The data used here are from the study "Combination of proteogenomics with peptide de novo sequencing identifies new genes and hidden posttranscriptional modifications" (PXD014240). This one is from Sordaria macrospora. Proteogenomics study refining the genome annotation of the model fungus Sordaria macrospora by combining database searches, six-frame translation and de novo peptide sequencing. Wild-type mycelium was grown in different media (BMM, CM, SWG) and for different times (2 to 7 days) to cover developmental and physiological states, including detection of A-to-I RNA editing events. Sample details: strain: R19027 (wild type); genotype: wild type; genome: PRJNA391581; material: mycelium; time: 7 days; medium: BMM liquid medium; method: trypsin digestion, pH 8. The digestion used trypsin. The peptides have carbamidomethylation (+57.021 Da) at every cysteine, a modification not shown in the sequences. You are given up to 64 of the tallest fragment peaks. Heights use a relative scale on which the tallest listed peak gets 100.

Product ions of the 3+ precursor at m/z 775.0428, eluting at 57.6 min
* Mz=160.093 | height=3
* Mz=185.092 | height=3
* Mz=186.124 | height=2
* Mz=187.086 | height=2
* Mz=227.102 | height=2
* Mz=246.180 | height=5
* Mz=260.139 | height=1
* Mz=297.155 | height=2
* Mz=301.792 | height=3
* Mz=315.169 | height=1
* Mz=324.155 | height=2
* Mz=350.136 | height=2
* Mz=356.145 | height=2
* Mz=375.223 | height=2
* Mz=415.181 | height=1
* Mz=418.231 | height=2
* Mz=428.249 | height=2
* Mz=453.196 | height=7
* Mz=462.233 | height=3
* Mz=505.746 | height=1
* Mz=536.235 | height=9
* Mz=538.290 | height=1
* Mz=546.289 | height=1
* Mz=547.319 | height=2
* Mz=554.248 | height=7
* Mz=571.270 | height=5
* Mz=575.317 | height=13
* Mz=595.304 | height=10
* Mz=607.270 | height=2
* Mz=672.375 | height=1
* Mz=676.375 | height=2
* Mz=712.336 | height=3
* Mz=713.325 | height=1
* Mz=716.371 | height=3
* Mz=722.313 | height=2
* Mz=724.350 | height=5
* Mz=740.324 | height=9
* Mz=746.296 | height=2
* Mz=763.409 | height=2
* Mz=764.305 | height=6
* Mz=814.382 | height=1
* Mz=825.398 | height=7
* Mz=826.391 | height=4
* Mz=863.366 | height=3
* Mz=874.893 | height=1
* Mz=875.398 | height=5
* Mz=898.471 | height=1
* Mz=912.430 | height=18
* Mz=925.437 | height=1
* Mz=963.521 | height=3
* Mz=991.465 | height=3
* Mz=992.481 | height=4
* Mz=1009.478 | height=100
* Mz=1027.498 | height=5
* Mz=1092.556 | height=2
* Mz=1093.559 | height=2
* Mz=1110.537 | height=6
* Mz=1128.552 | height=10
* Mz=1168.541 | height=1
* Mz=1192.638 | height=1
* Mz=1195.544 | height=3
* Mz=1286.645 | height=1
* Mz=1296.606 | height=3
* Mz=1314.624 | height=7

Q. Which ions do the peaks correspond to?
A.
ion	m/z
y2	246.180
y3	375.223
y4	538.290
y5	595.304
y6	724.350
y7	825.398
y8	912.430
y9	1009.478
y10	1195.544
y11	1296.606
y12(2+)	713.325
y14(2+)	826.391
y15(2+)	874.893
b2	186.124
b3	315.169
b4	428.249
b5	575.317
b6	672.375
b8	898.471
b9	1027.498
b10	1128.552
b11	1314.624
y9-H2O	991.465
b3-H2O	297.155
b9-NH3(2+)	505.746
b10-H2O	1110.537
a5	547.319
a11	1286.645
internal-PS	185.092
internal-PE	227.102
internal-PPE	324.155
internal-EGY	350.136
internal-PEE	356.145
internal-PSTE	415.181
internal-PPEE	453.196
internal-PPEET	554.248
internal-PPEETW	740.324

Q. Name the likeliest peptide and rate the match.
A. {"GKEIFPPEETWPSTEGYEVK": "near certain, 99%"}

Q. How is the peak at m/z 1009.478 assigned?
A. The ion at m/z 1009.478 is y9, corresponding to the last 9 residues (PSTEGYEVK), charge 1+.